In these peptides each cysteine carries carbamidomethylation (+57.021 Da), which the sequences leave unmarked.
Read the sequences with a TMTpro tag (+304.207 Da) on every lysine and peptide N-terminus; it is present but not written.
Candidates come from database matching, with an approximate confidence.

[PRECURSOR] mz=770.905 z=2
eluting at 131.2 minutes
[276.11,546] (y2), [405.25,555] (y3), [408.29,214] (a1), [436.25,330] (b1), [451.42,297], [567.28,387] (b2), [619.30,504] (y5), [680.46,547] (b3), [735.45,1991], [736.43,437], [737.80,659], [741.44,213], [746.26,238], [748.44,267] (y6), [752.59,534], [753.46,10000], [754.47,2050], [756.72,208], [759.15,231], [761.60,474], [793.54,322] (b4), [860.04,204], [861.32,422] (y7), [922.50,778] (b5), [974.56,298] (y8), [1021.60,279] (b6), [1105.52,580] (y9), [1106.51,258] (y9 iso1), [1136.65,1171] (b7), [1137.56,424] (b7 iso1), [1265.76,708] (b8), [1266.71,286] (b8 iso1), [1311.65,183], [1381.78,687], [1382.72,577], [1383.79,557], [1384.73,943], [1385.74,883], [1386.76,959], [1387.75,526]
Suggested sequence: MMILEVDETR
Probability correct: 0.99
Competing matches: none close
Mods: only the fixed ones; Molecular formula: C59[13C]7H114N14[15N]2O21S2; Monoisotopic mass: 1539.7961 Da; Matched intensity: 28%; Bonds covered: 8 of 9; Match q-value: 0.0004; Organism: Homo sapiens; Neutral mass: 1539.795 Da

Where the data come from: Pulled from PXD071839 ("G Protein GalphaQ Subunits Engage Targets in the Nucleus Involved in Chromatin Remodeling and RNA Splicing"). Organism of origin: Homo sapiens. Sample details: strain: HEK293A; material: cells; extract: streptavidin pulldown of biotinylated proteins; multiplexed conditions: Galphaq(Q209L)-TurboID, Galphaq(wild type)-TurboID, TurboID-CaaX control. Proteolytic enzyme: trypsin. Instrument: Orbitrap Fusion; fragmentation: CID. Low-resolution MS/MS; allow 0.5 m/z on fragment masses.